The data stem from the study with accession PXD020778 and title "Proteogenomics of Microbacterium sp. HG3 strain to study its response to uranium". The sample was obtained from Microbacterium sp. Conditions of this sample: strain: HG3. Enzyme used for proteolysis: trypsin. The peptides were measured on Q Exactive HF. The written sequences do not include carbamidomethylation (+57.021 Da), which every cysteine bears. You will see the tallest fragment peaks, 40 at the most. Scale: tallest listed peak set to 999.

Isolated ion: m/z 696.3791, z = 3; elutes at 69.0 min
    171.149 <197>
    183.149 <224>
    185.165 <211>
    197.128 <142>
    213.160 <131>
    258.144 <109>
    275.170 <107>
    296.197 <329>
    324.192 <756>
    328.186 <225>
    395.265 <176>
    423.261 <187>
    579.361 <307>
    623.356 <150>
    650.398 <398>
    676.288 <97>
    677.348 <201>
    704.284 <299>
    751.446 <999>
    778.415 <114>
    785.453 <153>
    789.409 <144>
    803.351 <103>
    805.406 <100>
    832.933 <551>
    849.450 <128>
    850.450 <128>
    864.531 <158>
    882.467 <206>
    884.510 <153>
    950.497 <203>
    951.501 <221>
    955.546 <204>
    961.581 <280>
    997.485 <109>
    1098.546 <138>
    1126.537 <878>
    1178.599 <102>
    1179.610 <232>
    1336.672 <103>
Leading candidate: [Gln->pyro-Glu]-QLVVSSERDEPITAYLRK, probability 0.99
Mods: cyclisation to pyroglutamate on the N-terminus; Chemical formula: C92H151N25O30; Calculated monoisotopic mass: 2086.1059 Da; Precursor error: +4.6 ppm; Matched intensity: 63%; Bond coverage: 9 of 17; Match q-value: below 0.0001; Precursor neutral mass: 2086.115 Da
Annotation: 185.17: int(LV-CO); 197.13: a2; 213.16: int(LV); 296.20: a3; 324.19: b3; 395.27: a4; 423.26: b4; 579.36: y4; 650.40: y5; 751.45: y6; 832.93: y14++; 864.53: y7; 882.47: b8; 961.58: y8; 997.49: b9; 1098.55: a10; 1126.54: b10; 1336.67: b12
Probably co-isolated: KLTAEELVALNVQSTVDQK (3+, m/z 696.05): 275.17: y2; 677.35: y6; 805.41: y7; 884.51: b8; 955.55: b9